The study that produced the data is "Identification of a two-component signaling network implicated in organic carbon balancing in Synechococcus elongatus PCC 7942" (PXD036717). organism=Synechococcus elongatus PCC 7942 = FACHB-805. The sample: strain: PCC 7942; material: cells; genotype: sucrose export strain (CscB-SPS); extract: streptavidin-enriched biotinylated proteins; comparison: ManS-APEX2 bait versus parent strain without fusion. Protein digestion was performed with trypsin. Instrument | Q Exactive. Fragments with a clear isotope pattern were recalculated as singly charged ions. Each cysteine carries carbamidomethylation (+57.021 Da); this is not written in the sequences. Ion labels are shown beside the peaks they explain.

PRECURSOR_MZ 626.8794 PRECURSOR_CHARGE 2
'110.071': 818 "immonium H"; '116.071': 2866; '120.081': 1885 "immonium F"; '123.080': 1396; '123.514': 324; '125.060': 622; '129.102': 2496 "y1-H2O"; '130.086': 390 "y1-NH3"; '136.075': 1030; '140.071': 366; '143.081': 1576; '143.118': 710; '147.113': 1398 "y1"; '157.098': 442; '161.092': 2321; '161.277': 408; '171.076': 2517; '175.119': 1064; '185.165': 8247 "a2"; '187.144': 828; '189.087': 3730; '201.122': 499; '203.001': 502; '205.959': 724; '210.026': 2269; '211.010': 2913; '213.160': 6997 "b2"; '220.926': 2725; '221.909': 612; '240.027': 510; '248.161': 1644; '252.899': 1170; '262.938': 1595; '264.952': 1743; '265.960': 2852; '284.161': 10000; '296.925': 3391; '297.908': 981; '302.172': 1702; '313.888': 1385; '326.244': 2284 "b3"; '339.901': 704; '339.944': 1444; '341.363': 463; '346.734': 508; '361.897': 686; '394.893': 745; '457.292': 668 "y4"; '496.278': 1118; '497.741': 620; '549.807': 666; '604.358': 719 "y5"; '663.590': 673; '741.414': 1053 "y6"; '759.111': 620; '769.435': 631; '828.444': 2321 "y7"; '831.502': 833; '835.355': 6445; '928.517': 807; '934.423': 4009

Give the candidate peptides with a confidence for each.
VILVSHFGRPK, almost certain

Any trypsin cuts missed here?
None present.

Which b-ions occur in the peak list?
b2 and b3.

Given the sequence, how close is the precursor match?
The m/z calculates to 626.8799, so the error is -0.7 ppm.

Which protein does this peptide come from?
Phosphoglycerate kinase (pgk, Q31P73), residues 58 to 68 (shared; other genes: 1).